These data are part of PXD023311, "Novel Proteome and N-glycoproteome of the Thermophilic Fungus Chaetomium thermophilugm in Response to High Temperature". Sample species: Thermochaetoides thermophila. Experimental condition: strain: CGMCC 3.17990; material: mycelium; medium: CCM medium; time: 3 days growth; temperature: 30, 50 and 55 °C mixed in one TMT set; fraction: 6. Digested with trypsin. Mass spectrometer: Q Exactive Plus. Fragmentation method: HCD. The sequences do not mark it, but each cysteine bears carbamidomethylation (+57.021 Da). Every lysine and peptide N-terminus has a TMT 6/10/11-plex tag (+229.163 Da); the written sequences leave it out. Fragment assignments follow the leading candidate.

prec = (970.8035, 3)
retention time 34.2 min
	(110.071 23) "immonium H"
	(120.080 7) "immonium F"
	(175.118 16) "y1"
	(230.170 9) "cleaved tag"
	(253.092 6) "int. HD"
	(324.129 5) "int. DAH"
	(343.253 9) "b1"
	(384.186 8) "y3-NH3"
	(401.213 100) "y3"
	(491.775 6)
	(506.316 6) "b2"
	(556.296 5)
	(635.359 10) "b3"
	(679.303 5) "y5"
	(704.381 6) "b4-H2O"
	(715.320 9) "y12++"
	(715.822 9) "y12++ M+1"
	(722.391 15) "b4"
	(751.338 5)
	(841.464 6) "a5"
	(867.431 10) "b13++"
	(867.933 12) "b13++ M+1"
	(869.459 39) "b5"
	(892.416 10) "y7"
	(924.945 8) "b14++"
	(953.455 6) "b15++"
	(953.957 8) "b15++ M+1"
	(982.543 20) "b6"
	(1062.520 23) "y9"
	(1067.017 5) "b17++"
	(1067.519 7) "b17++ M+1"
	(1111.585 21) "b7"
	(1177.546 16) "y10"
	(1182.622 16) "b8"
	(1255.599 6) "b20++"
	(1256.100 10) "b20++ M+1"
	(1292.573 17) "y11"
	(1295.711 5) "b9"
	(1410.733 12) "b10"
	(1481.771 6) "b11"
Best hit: LYESFIEALDAHDN(deam)GINVYDPER
Reliability: 0.99
Close rivals: none found
Elemental formula: C127[13C]4H193N30[15N]O44 | Theoretical neutral mass: 2909.3922 Da | Share of listed intensity explained: 97% | Cleavages seen: 20 of 22 | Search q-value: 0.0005 | Protein: Putative GAMM1 protein (CTHT_0046200, G0S9K4) | Protein positions: 127-149 | Precursor neutral mass: 2909.389 Da